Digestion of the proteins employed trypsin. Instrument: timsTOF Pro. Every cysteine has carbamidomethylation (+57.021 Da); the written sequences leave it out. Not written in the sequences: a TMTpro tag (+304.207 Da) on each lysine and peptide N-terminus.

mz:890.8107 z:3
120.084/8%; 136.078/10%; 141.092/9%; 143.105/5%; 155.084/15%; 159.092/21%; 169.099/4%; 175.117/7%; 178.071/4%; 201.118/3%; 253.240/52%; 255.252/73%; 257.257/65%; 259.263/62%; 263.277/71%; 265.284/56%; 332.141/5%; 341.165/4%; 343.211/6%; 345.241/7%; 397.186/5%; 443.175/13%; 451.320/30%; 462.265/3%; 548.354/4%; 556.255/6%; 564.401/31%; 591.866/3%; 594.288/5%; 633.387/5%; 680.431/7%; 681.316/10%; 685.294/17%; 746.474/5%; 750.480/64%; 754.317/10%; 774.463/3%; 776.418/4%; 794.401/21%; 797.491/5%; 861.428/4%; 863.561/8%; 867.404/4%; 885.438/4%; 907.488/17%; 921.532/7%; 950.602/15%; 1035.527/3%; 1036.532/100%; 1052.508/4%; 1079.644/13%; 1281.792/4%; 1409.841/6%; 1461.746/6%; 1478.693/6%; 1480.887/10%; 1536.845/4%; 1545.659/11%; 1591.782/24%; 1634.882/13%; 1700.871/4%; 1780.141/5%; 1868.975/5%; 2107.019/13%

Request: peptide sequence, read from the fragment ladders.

The precursor ion at m/z 890.8107 carries charge 3+, so its neutral mass is 2669.410 Da.

y ions read from the C-terminal end; the starting point is water plus a proton (19.018):
y1 451.320: +432.302 = K(+304.21)
y2 564.401: +113.081 = L/I
y3 750.480: +186.079 = W
y4 863.561: +113.081 = L/I
y5 950.602: +87.041 = S
y6 1079.644: +129.042 = E
y(n) 1634.882: +555.238 = a stretch of undetermined residues
What remains between the final y ion and the whole peptide (MH+)? 1035.54 = a stretch of undetermined residues

b fragments, read from the N-terminus, starting with one proton (1.007):
b2 594.288: +593.281 = maybe C(+57.02) + E, after taking off the terminal +304.21; order not shown
b3 681.316: +87.028 = S
b4 794.401: +113.085 = L/I
b5 907.488: +113.087 = L/I
b6 1036.532: +129.044 = E
b(n) 1478.693: +442.161 = a stretch of undetermined residues
b(n) 1591.782: +113.089 = L/I
b(n) 2107.019: +515.237 = a stretch of undetermined residues
What is left from the last b ion to MH+ less water: 545.39 = maybe K(+304.21) + L/I; order not shown

These steps get as far as [593.281 Da]SLLE[442.161 Da]LESLWLK, leaving the gaps open. L stands for leucine or isoleucine, which have the same mass.

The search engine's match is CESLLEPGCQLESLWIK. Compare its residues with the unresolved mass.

- (tmtpro)-C(cam)E: calculated 593.280, observed 593.281
- PGC(cam)Q: calculated 442.163, observed 442.161
Calculated mass 2669.405 Da; observed 2669.410 Da.

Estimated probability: 99%
Peak annotations: 159.092 immonium W | 451.320 y1 | 556.255 int(PGCQL) | 564.401 y2 | 594.288 b2 | 681.316 b3 | 685.294 int(PGCQLE) | 750.480 y3 | 794.401 b4 | 863.561 y4 | 907.488 b5 | 950.602 y5 | 1036.532 b6 | 1079.644 y6 | 1478.693 b10 | 1591.782 b11 | 1634.882 y11 | 2107.019 b15